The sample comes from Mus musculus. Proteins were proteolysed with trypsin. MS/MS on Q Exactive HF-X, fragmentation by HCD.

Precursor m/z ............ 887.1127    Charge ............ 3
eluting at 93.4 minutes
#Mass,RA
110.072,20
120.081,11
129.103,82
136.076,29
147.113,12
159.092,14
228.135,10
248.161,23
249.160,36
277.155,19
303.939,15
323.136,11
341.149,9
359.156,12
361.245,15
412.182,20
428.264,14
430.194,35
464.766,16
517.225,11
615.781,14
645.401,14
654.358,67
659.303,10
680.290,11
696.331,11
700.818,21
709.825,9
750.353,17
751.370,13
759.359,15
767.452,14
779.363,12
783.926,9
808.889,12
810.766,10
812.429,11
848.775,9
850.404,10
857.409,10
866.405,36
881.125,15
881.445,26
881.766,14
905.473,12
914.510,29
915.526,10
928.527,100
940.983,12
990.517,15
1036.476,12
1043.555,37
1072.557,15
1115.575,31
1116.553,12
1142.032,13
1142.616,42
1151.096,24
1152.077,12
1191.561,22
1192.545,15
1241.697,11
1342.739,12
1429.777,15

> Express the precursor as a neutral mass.
2658.316 Da, the result of (m/z minus 1.00728) times 3.

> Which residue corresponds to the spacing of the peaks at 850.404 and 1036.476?
The gap is 186.072, which matches tryptophan (W), residue mass 186.079.

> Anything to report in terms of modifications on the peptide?
No, there is none to report.

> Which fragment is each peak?
ion	m/z
y1+ +K	147.11
y2+ +T	248.16
y3+ +L	361.25
y6+ +GQV	645.40
y8+ +PW	928.53
y8++	464.77
y9+ +D	1043.56
y10+ +V	1142.62
y11+ +V	1241.70
y12+ +T	1342.74
y13+ +S	1429.78
y14++ +H	783.93
y15++ +G	812.43
y16++ +W	905.47
y17++ +A	940.98
y18++ +V	990.52
y20++ +SY	1115.58
y21++ +A	1151.10
y23+++ +DK	848.78
b3+ +DDK	359.16
b4+ +A	430.19
b5+ +S	517.23
b6+ +Y	680.29
b7+ +V	779.36
b8+ +A	850.40
b9+ +W	1036.48
b11++ +GH	615.78
b12++ +S	659.30
b13++ +T	709.83
b14++ +V	759.36
b15++ +V	808.89
b16++ +D	866.41
y1-H2O+	129.10
b3-H2O+	341.15
b4-H2O+	412.18
b13-H2O++	700.82
b14-H2O++	750.35
b16-H2O++	857.41
precursor-NH3+++	881.45
internal QV	228.14
immonium H	110.07
immonium Y	136.08
immonium W	159.09

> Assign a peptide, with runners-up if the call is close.
DDKASYVAWGHSTVVDPWGQVLTK [99%]